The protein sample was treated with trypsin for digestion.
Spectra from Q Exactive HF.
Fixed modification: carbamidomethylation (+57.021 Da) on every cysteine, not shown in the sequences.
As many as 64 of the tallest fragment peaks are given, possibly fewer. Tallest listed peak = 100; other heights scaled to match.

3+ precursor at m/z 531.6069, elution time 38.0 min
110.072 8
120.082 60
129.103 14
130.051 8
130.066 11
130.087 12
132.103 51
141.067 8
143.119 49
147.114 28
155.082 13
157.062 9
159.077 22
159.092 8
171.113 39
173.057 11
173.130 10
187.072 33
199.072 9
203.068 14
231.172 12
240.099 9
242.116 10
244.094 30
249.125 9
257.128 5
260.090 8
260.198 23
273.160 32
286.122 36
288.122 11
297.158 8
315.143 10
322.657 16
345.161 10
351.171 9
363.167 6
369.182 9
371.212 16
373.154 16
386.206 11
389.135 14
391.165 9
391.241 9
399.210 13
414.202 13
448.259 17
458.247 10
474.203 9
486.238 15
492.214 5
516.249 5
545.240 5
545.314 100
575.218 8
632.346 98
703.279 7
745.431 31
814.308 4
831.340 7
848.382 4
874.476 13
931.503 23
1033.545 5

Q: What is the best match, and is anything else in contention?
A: VAN(+0.98)GAFTGEISPGMIK 95%

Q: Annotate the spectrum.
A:
mz,ion
545.314,y(5)
632.346,y(6)
120.082,imm(F)
143.119,a(2)
171.113,b(2)
286.122,int(PGM)
187.072,int(AN(+0.98))
273.160,y(5)²⁺
745.431,y(7)
244.094,int(AN(+0.98)G)
147.114,y(1)
931.503,y(9)
260.198,y(2)
159.077,int(TG)
448.259,y(4)
373.154,int(SPGM)
129.103,y(1)-H2O
155.082,int(PG)
399.210,int(PGMI)
414.202,b(5)
874.476,y(8)
130.087,y(1)-NH3
173.057,int(N(+0.98)G)
386.206,a(5)
288.122,int(TGE)
242.116,int(SPG)
249.125,int(FT)
391.241,y(3)
391.165,int(N(+0.98)GAF)
141.067,int(TG-H2O)
848.382,b(9)

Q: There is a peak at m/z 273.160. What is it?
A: For m/z 273.160, the assignment is y(5)²⁺: the last 5 residues (PGMIK), charge 2+.

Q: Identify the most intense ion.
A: It is y(5) at m/z 545.314: the last 5 residues (PGMIK), charge 1+.